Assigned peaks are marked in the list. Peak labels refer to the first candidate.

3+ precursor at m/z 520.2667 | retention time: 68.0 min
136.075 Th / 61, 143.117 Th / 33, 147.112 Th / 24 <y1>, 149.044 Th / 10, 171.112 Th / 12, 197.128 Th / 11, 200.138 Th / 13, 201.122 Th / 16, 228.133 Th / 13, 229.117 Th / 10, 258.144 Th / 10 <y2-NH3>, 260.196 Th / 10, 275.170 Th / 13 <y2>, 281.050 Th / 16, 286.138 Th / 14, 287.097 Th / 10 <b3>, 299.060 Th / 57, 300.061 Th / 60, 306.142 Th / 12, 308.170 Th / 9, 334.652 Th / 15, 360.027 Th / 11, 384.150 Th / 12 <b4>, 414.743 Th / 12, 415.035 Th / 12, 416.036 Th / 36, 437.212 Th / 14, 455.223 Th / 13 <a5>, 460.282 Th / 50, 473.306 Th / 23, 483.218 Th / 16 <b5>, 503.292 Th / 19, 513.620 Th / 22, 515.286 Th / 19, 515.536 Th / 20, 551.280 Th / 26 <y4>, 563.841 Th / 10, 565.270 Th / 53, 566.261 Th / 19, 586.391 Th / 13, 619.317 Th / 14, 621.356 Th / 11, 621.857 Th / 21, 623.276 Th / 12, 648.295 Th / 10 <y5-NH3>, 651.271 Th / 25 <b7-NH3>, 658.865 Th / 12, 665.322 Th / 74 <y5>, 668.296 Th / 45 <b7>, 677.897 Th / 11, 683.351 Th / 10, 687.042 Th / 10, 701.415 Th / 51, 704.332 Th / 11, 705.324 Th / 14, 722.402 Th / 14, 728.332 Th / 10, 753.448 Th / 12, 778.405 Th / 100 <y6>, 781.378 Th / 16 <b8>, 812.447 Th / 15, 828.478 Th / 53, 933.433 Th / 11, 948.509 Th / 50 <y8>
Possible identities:
* [Carbamidomethyl]-GDGPVQGIINFEQK - 65%
* GD[Carbamidomethyl]GPVQGIINFEQK - 5%
Positional isomers that this scan does not fully resolve.

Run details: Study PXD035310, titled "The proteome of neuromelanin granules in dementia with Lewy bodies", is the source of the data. The sample comes from Homo sapiens. Protease: trypsin. Instrument: Orbitrap Fusion Lumos, HCD.